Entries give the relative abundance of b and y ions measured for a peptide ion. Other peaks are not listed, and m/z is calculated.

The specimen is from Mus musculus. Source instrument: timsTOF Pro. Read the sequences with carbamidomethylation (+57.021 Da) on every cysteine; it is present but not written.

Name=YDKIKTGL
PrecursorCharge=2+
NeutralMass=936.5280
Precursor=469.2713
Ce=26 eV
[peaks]
mz:407.1925 ab:23 b3+
mz:418.2660 ab:56 y4+
mz:520.2766 ab:27 b4+
mz:531.3501 ab:100 y5+
mz:648.3715 ab:9 b5+
mz:659.4451 ab:76 y6+
mz:749.4192 ab:33 b6+
mz:774.4720 ab:82 y7+
mz:806.4407 ab:17 b7+

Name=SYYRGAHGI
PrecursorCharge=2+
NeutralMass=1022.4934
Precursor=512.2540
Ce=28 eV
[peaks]
mz:326.1823 ab:35 y3+
mz:454.2408 ab:30 y5+
mz:570.2671 ab:28 b4+
mz:610.3420 ab:36 y6+
mz:627.2885 ab:14 b5+
mz:698.3256 ab:100 b6+
mz:773.4053 ab:49 y7+
mz:835.3846 ab:12 b7+
mz:892.4060 ab:49 b8+

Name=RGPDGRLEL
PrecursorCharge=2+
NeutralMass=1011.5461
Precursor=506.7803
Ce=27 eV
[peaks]
mz:426.2096 ab:39 b4+
mz:483.2310 ab:67 b5+
mz:587.3511 ab:100 y5+
mz:702.3781 ab:14 y6+
mz:799.4308 ab:22 y7+
mz:856.4523 ab:31 y8+

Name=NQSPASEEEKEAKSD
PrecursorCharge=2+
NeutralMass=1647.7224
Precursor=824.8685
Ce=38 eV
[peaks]
mz:330.1408 ab:100 b3+
mz:349.1718 ab:74 y3+
mz:420.2089 ab:18 y4+
mz:498.2307 ab:50 b5+
mz:549.2515 ab:61 y5+
mz:585.2627 ab:41 b6+
mz:677.3464 ab:92 y6+
mz:714.3053 ab:38 b7+
mz:806.3890 ab:51 y7+
mz:843.3479 ab:44 b8+
mz:935.4316 ab:35 y8+
mz:972.3905 ab:55 b9+
mz:1064.4742 ab:70 y9+
mz:1100.4855 ab:20 b10+

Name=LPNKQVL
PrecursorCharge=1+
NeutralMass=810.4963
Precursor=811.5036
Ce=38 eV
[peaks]
mz:453.2820 ab:68 b4+
mz:487.3239 ab:56 y4+
mz:581.3406 ab:100 b5+
mz:601.3668 ab:72 y5+
mz:680.4090 ab:99 b6+
mz:698.4196 ab:92 y6+

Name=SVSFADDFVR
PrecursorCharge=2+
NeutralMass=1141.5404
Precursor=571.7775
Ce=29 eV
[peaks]
mz:421.2082 ab:19 b4+
mz:421.2558 ab:18 y3+
mz:536.2827 ab:30 y4+
mz:607.2722 ab:15 b6+
mz:651.3097 ab:71 y5+
mz:722.2991 ab:14 b7+
mz:722.3468 ab:82 y6+
mz:869.4152 ab:39 y7+
mz:956.4472 ab:100 y8+

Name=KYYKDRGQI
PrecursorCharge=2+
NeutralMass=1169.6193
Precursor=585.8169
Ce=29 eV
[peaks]
mz:455.2289 ab:48 b3+
mz:473.2831 ab:46 y4+
mz:583.3239 ab:31 b4+
mz:588.3100 ab:37 y5+
mz:716.4050 ab:100 y6+
mz:879.4683 ab:57 y7+
mz:911.4734 ab:40 b7+
mz:1042.5316 ab:60 y8+

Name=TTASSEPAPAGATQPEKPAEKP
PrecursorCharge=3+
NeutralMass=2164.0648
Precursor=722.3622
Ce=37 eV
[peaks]
mz:361.1718 ab:34 b4+
mz:373.2082 ab:32 y3+
mz:448.2038 ab:34 b5+
mz:541.2980 ab:68 y5+
mz:577.2464 ab:39 b6+
mz:626.8303 ab:36 y12++
mz:669.3930 ab:48 y6+
mz:710.8752 ab:13 y14++
mz:745.3363 ab:46 b8+
mz:746.3937 ab:44 y15++
mz:794.9201 ab:100 y16++
mz:798.4356 ab:29 y7+
mz:859.4414 ab:34 y17++
mz:895.4883 ab:57 y8+
mz:902.9574 ab:30 y18++
mz:946.4734 ab:50 y19++
mz:981.9920 ab:56 y20++
mz:1032.5159 ab:7 y21++